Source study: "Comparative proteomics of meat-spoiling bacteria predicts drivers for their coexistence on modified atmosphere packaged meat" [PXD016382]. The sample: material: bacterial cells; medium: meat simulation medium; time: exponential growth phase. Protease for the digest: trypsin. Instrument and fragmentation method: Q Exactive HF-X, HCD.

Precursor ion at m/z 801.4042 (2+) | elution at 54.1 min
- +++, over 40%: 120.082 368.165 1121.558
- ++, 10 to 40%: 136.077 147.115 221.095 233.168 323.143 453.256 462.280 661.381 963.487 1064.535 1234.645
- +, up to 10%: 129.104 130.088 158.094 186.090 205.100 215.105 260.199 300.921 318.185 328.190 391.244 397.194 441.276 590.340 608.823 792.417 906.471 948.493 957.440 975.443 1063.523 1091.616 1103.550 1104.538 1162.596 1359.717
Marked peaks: 147.115 y1; 260.199 y2; 391.244 y3; 462.280 y4; 590.340 y5; 661.381 y6; 792.417 y7; 906.471 y8; 963.487 y9; 1064.535 y10; 1121.558 y11; 1234.645 y12; 221.095 b2; 368.165 b3; 129.104 y1-H2O; 130.088 y1-NH3; 1103.550 y11-H2O; 1104.538 y11-NH3; 608.823 y12-H2O(2+); 205.100 GF internal; 318.185 GFI internal; 120.082 Imm-F; 136.077 Imm-Y
Candidate: YGFIGTGNMAQAMIK
Reliability: almost certain, 99%
Share of listed intensity explained: 81%; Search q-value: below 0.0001; Order taken from the database: Y1-G2